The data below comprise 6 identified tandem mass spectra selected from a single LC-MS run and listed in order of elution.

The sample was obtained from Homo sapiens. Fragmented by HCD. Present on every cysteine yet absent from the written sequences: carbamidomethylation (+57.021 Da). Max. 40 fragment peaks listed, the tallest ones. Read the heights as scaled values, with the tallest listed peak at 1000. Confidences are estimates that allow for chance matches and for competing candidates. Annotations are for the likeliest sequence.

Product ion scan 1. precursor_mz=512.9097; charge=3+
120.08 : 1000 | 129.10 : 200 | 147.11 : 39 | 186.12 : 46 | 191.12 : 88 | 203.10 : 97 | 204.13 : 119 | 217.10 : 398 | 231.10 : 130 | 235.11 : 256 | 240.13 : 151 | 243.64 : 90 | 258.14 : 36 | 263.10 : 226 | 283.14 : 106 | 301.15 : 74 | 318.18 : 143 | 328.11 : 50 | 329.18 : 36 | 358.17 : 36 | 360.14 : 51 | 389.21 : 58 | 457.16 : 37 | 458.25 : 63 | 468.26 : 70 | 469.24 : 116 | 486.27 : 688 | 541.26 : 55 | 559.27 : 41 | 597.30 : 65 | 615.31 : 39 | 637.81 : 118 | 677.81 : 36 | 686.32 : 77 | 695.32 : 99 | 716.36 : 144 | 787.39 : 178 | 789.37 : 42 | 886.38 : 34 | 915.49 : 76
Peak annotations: 147.11 -> y(1) | 204.13 -> y(2) | 318.18 -> y(3) | 389.21 -> y(4) | 486.27 -> y(5) | 243.64 -> y(5)++ | 615.31 -> y(6) | 716.36 -> y(7) | 787.39 -> y(8) | 915.49 -> y(9) | 458.25 -> y(9)++ | 637.81 -> y(12)++ | 695.32 -> y(13)++ | 263.10 -> b(2) | 129.10 -> y(1)-H2O | 186.12 -> y(2)-H2O | 301.15 -> y(3)-NH3 | 469.24 -> y(5)-NH3 | 597.30 -> y(6)-H2O | 686.32 -> y(13)-H2O++ | 235.11 -> a(2) | 203.10 -> TE-CO internal | 231.10 -> TE internal | 240.13 -> EK-H2O internal | 258.14 -> EK internal | 283.14 -> PAN internal | 329.18 -> EKA internal | 360.14 -> TEE internal | 120.08 -> Imm-F
Possible peptides:
1) FDTEEKATEPANGK (99%)
PTMs: none
Bonds covered: 11 of 13
From protein: Putative ankyrin repeat domain-containing protein 26-like protein (ANKRD26P1, Q6NSI1)
Position in protein: 287-300
Species: Homo sapiens

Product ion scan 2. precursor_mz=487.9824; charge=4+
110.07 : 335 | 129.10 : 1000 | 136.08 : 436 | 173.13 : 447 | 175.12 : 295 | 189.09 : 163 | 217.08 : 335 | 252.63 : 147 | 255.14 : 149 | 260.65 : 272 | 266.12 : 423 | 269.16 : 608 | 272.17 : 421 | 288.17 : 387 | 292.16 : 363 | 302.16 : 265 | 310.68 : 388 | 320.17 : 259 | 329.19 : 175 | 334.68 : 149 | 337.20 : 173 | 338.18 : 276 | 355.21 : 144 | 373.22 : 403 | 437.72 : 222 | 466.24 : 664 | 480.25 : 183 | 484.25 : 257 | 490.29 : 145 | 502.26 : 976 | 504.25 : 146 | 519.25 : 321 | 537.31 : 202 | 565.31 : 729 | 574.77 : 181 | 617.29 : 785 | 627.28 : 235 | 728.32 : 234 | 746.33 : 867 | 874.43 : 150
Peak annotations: 175.12 -> y(1) | 272.17 -> y(2) | 373.22 -> y(3) | 502.26 -> y(4) | 617.29 -> y(5) | 746.33 -> y(6) | 874.43 -> y(7) | 437.72 -> y(7)++ | 519.25 -> y(8)++ | 627.28 -> y(10)++ | 338.18 -> b(3) | 466.24 -> b(4) | 565.31 -> b(5) | 255.14 -> y(2)-NH3 | 355.21 -> y(3)-H2O | 484.25 -> y(4)-H2O | 728.32 -> y(6)-H2O | 574.77 -> y(9)-H2O++ | 320.17 -> b(3)-H2O | 173.13 -> a(2) | 537.31 -> a(5) | 189.09 -> SE-CO internal | 217.08 -> SE internal | 266.12 -> HQ internal | 292.16 -> YK internal | 110.07 -> Imm-H | 136.08 -> Imm-Y
Possible peptides:
1) SIHQVMSEYKEN[Deamidated]ETPR (99%)
PTMs: deamidation on N12
Bonds covered: 12 of 15
From protein: Putative ankyrin repeat domain-containing protein 26-like protein (ANKRD26P1, Q6NSI1)
Position in protein: 215-230
Species: Homo sapiens

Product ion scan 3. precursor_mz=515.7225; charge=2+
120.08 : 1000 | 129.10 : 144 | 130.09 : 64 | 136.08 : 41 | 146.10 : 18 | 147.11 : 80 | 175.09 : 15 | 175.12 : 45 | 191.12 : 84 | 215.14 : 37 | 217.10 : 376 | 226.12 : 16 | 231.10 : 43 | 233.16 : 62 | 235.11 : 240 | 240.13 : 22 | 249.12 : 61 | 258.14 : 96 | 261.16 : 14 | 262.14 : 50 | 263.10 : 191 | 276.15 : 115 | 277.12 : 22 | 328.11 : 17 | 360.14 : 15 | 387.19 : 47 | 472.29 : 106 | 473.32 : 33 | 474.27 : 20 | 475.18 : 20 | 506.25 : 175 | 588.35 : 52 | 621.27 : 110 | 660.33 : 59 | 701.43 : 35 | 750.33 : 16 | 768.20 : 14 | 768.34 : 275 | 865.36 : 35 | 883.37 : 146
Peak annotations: 147.11 -> y(1) | 276.15 -> y(2) | 506.25 -> y(4) | 621.27 -> y(5) | 768.34 -> y(6) | 883.37 -> y(7) | 263.10 -> b(2) | 129.10 -> y(1)-H2O | 130.09 -> y(1)-NH3 | 258.14 -> y(2)-H2O | 387.19 -> y(3)-H2O | 750.33 -> y(6)-H2O | 865.36 -> y(7)-H2O | 235.11 -> a(2) | 231.10 -> TE internal | 360.14 -> TEE internal | 120.08 -> Imm-F
Possible peptides:
1) FDFDTEEK (99%)
PTMs: none
Bonds covered: 6 of 7
From protein: Putative ankyrin repeat domain-containing protein 26-like protein (ANKRD26P1, Q6NSI1)
Position in protein: 285-292
Species: Homo sapiens

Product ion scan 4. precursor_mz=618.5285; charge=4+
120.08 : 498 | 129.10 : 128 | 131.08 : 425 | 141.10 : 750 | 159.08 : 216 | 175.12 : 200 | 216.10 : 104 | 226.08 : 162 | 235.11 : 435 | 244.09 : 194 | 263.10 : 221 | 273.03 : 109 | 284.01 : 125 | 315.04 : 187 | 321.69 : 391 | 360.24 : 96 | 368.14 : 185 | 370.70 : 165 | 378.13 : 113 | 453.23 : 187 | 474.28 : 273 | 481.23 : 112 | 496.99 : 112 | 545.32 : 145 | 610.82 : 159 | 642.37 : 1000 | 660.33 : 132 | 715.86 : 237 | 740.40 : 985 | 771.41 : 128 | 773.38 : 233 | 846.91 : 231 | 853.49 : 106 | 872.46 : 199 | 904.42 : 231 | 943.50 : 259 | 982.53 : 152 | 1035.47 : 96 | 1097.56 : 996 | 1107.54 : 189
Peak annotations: 175.12 -> y(1) | 360.24 -> y(3) | 474.28 -> y(4) | 545.32 -> y(5) | 642.37 -> y(6) | 321.69 -> y(6)++ | 771.41 -> y(7) | 872.46 -> y(8) | 943.50 -> y(9) | 715.86 -> y(13)++ | 773.38 -> y(14)++ | 846.91 -> y(15)++ | 904.42 -> y(16)++ | 1035.47 -> y(18)++ | 159.08 -> b(2) | 131.08 -> a(2) | 216.10 -> NE-CO internal | 226.08 -> NE-H2O internal | 235.11 -> DF-CO internal | 244.09 -> NE internal | 263.10 -> DF internal | 378.13 -> DFD internal | 120.08 -> Imm-F
Possible peptides:
1) SANEDFDFDTEEKATEPANGKR (99%)
PTMs: none
Bonds covered: 14 of 21
From protein: Putative ankyrin repeat domain-containing protein 26-like protein (ANKRD26P1, Q6NSI1)
Position in protein: 280-301
Species: Homo sapiens

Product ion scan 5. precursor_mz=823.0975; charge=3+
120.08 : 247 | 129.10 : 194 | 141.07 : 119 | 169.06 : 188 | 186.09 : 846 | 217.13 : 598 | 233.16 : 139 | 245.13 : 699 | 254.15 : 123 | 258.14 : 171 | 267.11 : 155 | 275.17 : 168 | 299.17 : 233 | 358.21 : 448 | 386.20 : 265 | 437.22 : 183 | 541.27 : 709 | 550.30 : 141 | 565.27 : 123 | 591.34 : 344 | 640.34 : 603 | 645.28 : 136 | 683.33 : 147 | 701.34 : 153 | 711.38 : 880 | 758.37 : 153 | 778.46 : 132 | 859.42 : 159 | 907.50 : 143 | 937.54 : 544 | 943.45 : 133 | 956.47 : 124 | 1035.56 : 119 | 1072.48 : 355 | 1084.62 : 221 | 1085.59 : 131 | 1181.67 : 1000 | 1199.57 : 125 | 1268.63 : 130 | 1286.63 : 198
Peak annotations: 275.17 -> y(2) | 541.27 -> y(4) | 640.34 -> y(5) | 711.38 -> y(6) | 937.54 -> y(8) | 1084.62 -> y(9) | 1181.67 -> y(10) | 591.34 -> y(10)++ | 186.09 -> b(2) | 299.17 -> b(3) | 943.45 -> b(9) | 1072.48 -> b(10) | 129.10 -> y(1)-H2O | 258.14 -> y(2)-NH3 | 386.20 -> y(3)-H2O | 169.06 -> b(2)-NH3 | 683.33 -> b(13)-H2O++ | 217.13 -> PF-CO internal | 245.13 -> PF internal | 267.11 -> HE internal | 358.21 -> PFL internal | 437.22 -> AVHE internal | 120.08 -> Imm-F
Possible peptides:
1) ANIESANKDELTPFLLAVHEQK (99%)
PTMs: none
Bonds covered: 11 of 21
From protein: Putative ankyrin repeat domain-containing protein 26-like protein (ANKRD26P1, Q6NSI1)
Position in protein: 173-194
Species: Homo sapiens

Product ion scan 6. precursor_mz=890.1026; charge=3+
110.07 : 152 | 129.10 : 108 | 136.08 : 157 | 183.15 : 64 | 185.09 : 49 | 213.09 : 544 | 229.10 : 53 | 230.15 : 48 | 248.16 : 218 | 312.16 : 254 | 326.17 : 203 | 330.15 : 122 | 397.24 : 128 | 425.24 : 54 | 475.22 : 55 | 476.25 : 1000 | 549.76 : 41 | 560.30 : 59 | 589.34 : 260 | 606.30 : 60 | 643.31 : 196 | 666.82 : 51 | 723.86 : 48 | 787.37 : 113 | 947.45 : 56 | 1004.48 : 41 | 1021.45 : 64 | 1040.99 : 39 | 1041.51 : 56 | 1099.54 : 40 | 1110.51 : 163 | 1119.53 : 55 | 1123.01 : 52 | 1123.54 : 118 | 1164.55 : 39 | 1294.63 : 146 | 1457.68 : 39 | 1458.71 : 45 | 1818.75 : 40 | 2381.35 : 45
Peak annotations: 248.16 -> y(2) | 476.25 -> y(4) | 589.34 -> y(5) | 947.45 -> y(8) | 1110.51 -> y(9) | 1294.63 -> y(11) | 1457.68 -> y(12) | 1040.99 -> y(18)++ | 326.17 -> b(3) | 425.24 -> b(4) | 606.30 -> b(11)++ | 129.10 -> y(1)-H2O | 230.15 -> y(2)-H2O | 183.15 -> a(2) | 397.24 -> a(4) | 185.09 -> PD-CO internal | 213.09 -> PD internal | 229.10 -> PM internal | 312.16 -> PDV internal | 330.15 -> PMT internal | 475.22 -> PDVY internal | 110.07 -> Imm-H | 136.08 -> Imm-Y
Possible peptides:
1) LPDVYGNTTLHYAIYNEDIPMTK (90%)
PTMs: none
Bonds covered: 10 of 22
From protein: Putative ankyrin repeat domain-containing protein 26-like protein (ANKRD26P1, Q6NSI1)
Position in protein: 144-166
Species: Homo sapiens